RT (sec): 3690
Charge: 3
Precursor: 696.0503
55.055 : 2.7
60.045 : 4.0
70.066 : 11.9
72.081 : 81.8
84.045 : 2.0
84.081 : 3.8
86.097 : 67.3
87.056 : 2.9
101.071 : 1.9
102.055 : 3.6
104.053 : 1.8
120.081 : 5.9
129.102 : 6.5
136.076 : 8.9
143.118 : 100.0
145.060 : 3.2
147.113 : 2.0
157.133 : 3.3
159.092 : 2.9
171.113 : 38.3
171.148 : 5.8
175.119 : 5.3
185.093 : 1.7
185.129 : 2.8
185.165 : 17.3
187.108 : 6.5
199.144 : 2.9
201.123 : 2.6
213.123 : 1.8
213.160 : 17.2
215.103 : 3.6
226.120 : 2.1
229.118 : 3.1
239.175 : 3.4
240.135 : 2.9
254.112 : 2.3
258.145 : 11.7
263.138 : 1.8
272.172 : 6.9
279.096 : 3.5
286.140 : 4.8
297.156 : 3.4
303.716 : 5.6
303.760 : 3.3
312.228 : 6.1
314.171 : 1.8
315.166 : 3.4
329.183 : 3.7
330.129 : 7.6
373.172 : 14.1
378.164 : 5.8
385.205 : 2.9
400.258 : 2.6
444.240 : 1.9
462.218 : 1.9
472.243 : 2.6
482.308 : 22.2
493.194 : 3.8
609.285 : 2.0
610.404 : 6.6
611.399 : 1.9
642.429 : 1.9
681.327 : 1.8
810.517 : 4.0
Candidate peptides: {"AVSGLDVDYVAWSLKPLPR": 0.90}
Source protein: HAD superfamily (YqeG) (FTRO_0060300, A0A3F3H1X1)
Protein positions: 79-97
Observed mass: 2085.129 Da
Order not fixed by the main ion series: A1-V2, L5-W12, S13-L14, P16-L17
Fragment annotation: 175.119 [y1 +R]; 272.172 [y2 +P]; 482.308 [y4 +PL]; 610.404 [y5 +K]; 810.517 [y7 +SL]; 171.113 [b2 +AV]; 258.145 [b3 +S]; 315.166 [b4 +G]; 240.135 [b3-H2O]; 297.156 [b4-H2O]; 143.118 [a2]; 145.060 [SG internal]; 187.108 [VS internal]; 201.123 [SL internal]; 215.103 [DV internal]; 229.118 [LD internal]; 263.138 [YV internal]; 279.096 [DY internal]; 286.140 [GLD internal]; 330.129 [DVD internal]; 373.172 [SGLD internal]; 378.164 [VDY internal]; 385.205 [GLDV internal]; 493.194 [DVDY internal]; 60.045 [S immonium]; 70.066 [P immonium]; 72.081 [V immonium]; 84.081 [K-NH3 immonium]; 86.097 [L/I immonium]; 136.076 [Y immonium]; 159.092 [W immonium]

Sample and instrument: The specimen is from Fructobacillus tropaeoli. The study examines how the lactic acid bacterium Fructobacillus tropaeoli CRL 2034 makes selenoproteins. Cells were grown with 0 or 5 ppm selenium, and their cell-free extracts were separated by size-exclusion chromatography with selenium detection by ICP-MS. The main selenium peak was then digested and analysed by shotgun proteomics. Experimental condition: strain: CRL 2034; material: cell-free extract; medium: MRSf; time: 24 h growth; extract: size-exclusion chromatography selenium peak fraction, trypsin digest. Digest: trypsin. How were the spectra acquired? On Q Exactive HF, using HCD.